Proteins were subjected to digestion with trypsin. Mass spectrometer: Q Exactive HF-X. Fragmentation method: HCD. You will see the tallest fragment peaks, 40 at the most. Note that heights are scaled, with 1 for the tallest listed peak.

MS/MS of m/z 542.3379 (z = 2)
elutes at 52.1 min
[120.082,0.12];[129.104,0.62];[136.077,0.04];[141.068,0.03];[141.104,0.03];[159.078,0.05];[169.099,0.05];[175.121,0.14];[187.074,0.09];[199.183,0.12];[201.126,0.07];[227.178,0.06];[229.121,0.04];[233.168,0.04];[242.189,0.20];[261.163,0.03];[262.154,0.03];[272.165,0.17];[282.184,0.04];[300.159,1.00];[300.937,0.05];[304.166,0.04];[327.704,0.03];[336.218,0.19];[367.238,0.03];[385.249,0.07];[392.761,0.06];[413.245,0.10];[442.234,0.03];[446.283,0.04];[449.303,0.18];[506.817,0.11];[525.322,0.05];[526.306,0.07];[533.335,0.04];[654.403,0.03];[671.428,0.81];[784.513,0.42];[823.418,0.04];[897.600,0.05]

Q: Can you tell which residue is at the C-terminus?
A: Arginine (R).

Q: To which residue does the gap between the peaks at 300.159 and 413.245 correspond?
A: Observed difference: 113.086. Matching residue: leucine or isoleucine (L/I). Residue mass: 113.084.

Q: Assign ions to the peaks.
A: {"y1": 175.121, "y2": 262.154, "y6": 671.428, "y6^2": 336.218, "y7": 784.513, "y7^2": 392.761, "y8": 897.600, "y8^2": 449.303, "y9^2": 506.817, "b2": 187.074, "b3": 300.159, "b4": 413.245, "y5-18": 525.322, "y5-17": 526.306, "y6-17": 654.403, "y6-17^2": 327.704, "a2": 159.078, "a4": 385.249, "parent-18^2": 533.335, "int. PA-28": 141.104, "int. PA": 169.099, "int. II-28": 199.183, "int. LS": 201.126, "int. II": 227.178, "int. DI": 229.121, "int. IK": 242.189, "int. ALS": 272.165, "int. PAL": 282.184}

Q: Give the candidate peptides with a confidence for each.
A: ADIIKPALSR
Est. probability: 99%
Next best: none found

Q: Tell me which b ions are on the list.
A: b2, b3 and b4.

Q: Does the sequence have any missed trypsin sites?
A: Count: 0.

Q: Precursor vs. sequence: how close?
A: Against the calculated m/z of 542.3297, the error is +15.2 ppm.

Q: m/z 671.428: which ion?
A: The ion y6 accounts for m/z 671.428: the last 6 residues (KPALSR), charge 1+.